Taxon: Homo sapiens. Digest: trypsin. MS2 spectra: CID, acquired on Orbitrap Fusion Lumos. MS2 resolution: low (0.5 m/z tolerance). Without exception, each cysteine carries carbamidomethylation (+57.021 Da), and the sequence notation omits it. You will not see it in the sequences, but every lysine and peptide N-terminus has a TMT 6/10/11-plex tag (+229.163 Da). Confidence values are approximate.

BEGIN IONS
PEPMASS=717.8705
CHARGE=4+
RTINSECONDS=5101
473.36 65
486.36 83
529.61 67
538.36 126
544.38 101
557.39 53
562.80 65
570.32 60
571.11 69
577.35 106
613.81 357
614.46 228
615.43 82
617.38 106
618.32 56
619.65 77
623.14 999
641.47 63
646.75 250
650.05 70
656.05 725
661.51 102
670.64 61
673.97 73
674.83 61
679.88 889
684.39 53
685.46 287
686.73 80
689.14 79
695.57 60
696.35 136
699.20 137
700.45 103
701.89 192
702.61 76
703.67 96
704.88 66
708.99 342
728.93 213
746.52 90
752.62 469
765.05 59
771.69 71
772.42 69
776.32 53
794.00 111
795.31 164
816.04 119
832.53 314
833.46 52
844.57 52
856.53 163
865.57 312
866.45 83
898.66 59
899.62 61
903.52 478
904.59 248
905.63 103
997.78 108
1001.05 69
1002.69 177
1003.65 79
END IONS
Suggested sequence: CTYRPAMEGPHTVHVAFAGAPITR
How sure: almost certain, 99%
Alternative assignments: -
Elemental formula: C124[13C]4H199N36[15N]O34S2 | Error: +0.1 ppm | Matched intensity: 57% | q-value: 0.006 | Species: Homo sapiens | Precursor neutral mass: 2867.453 Da | Residues the ladder does not order: C1-V13, P21-R24
Interpreted peaks: {"b2-H2O": 473.36, "y4": 486.36, "y16³⁺ or b12³⁺": 544.38, "y5": 557.39, "y11²⁺": 570.32, "y6": 614.46, "y6+i": 615.43, "b14³⁺": 623.14, "b15³⁺": 656.05, "b16³⁺": 679.88, "y7": 685.46, "b18³⁺": 752.62, "b12²⁺ or y16²⁺": 816.04, "y8": 832.53, "y8+i": 833.46, "b13-H2O²⁺": 856.53, "b13²⁺": 865.57, "y9": 903.52, "y9+i": 904.59, "y10": 1002.69, "y10+i": 1003.65}